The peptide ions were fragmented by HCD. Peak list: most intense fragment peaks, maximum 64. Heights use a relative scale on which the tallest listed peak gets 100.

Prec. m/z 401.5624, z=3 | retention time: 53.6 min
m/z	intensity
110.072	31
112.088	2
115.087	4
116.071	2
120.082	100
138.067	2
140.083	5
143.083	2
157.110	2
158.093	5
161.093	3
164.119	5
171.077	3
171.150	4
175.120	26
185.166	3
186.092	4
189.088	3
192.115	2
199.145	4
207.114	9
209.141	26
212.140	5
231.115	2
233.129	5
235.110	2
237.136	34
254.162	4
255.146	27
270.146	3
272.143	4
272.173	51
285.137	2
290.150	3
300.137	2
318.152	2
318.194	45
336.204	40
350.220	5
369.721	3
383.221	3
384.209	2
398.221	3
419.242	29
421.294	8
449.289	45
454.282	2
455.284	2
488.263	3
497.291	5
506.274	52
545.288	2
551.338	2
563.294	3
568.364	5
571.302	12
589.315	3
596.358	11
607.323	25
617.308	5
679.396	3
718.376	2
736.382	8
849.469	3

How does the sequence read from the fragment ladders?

Neutral precursor mass: 1201.665 Da, from m/z 401.5624 at charge 3+.

y series from the C-terminal end, starting value H2O + H+ (19.018):
y1 175.120: +156.102 = R
y2 272.173: +97.053 = P
y3 419.242: +147.069 = F
y4 506.274: +87.032 = S
y5 607.323: +101.049 = T
From the end of the y ladder to the whole peptide (MH+): 595.35 = residues left unassigned

b series, read from the N-terminus, starting from a proton (1.007):
b2 237.136: +236.129 = maybe H + V; order not shown
b3 336.204: +99.068 = V
b4 449.289: +113.085 = L/I
b5 596.358: +147.069 = F

Sequence with mass gaps: <gap 236.129>VLFTSFPR. L stands for leucine or isoleucine, which have the same mass.

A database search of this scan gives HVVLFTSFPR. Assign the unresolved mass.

236.129 Da is HV, whose residues add up to 236.127.
Peptide mass: 1201.661 Da (calculated).

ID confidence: confident
Annotation:
  120.08 immonium F
  506.27 y4
  272.17 y2
  318.19 b3-18
  449.29 b4
  336.20 b3
  237.14 b2
  110.07 immonium H
  419.24 y3
  255.15 y2-17
  175.12 y1
  209.14 a2
  607.32 y5
  596.36 b5
  207.11 internal-SF-28
  736.38 y6-18
  421.29 a4
  568.36 a5
  158.09 y1-17
  171.15 internal-VV-28
  199.15 internal-VV
  254.16 y2-18
  171.08 internal-TS-18
  488.26 y4-18
  189.09 internal-TS
  589.32 y5-18
  849.47 y7-18
  161.09 internal-TS-28
  679.40 b6-18
  157.11 y1-18
  235.11 internal-SF
  112.09 immonium R-17